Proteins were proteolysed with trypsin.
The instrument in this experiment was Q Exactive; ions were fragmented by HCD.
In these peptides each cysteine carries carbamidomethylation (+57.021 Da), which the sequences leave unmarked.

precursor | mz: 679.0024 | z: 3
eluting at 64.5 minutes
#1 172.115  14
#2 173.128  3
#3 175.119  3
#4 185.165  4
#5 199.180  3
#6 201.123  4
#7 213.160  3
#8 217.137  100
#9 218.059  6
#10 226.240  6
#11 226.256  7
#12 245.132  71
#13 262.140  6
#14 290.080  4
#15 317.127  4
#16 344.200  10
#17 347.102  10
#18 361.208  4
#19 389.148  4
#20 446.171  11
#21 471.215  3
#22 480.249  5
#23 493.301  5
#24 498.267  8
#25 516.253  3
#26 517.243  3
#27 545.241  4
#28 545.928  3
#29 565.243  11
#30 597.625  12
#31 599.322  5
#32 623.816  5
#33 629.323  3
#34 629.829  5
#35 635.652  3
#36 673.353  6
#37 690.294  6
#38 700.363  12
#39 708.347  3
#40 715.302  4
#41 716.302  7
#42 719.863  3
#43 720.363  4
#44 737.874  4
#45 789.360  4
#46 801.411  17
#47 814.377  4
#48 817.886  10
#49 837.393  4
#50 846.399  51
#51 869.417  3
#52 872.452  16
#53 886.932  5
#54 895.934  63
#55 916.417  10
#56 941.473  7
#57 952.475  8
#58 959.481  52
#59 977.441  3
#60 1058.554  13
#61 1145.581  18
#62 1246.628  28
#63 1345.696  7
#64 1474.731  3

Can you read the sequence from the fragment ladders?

The precursor is at m/z 679.0024, its charge is 3+, and its neutral mass is 2033.985 Da.

y series, read from the C-terminus, beginning at water plus a proton (19.018):
y2 262.140: +243.122 = possibly D + K, or R + S (order not shown)
y3 361.208: +99.068 = V
y4 498.267: +137.059 = H
y6 700.363: +202.096 = possibly A + M, or T + T (order not shown)
y7 801.411: +101.048 = T
y8 872.452: +71.041 = A
y9 959.481: +87.029 = S
y10 1058.554: +99.073 = V
y11 1145.581: +87.027 = S
y12 1246.628: +101.047 = T
y13 1345.696: +99.068 = V
y14 1474.731: +129.035 = E
Gap from the last y ion to MH+: 560.26 = a gap, not read here

The b ladder begins at 1.007 (a proton) and is read from the N-terminus:
b2 245.132: +244.125 = possibly F + P, or L/I + M (order not shown)
b3 344.200: +99.068 = V
b? 690.294: +346.094 = possibly C(+57.02) + W (order not shown)
b? 789.360: +99.066 = V
b? 977.441: +188.081 = possibly G + M, or S + T (order not shown)

From b 344.200, y 1474.731 and the neutral mass: 217.07 = possibly C(+57.02) + G (order not shown)

These steps get as far as <244.125>V<217.07>EVTSVSAT<202.096>HV<243.122>, leaving the gaps open.

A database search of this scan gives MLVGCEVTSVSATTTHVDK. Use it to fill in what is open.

- ML: calculated 244.125, observed 244.125
- GC[+57.0215]: calculated 217.052, observed 217.07
- TT: calculated 202.095, observed 202.096
- DK: calculated 243.122, observed 243.122
Calculated mass 2033.976 Da; observed 2033.985 Da.

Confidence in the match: secure
Annotation: [(173.128, "int. VT-CO"), (185.165, "int. LV-CO"), (201.123, "int. VT"), (213.160, "int. LV"), (217.137, "a2"), (218.059, "int. GC"), (245.132, "b2"), (262.140, "y2"), (290.080, "int. CE"), (317.127, "int. VGC"), (344.200, "b3"), (347.102, "int. GCE"), (361.208, "y3"), (389.148, "int. CEV"), (446.171, "int. VGCE"), (480.249, "y9²⁺"), (498.267, "y4"), (597.625, "y17³⁺"), (623.816, "y12²⁺"), (673.353, "y13²⁺"), (690.294, "b6"), (700.363, "y6"), (737.874, "y14²⁺"), (789.360, "b7"), (801.411, "y7"), (817.886, "y15²⁺"), (837.393, "y16-H2O²⁺"), (846.399, "y16²⁺"), (872.452, "y8"), (886.932, "y17-H2O²⁺"), (895.934, "y17²⁺"), (941.473, "y9-H2O"), (952.475, "y18²⁺"), (959.481, "y9"), (977.441, "b9"), (1058.554, "y10"), (1145.581, "y11"), (1246.628, "y12"), (1345.696, "y13"), (1474.731, "y14")]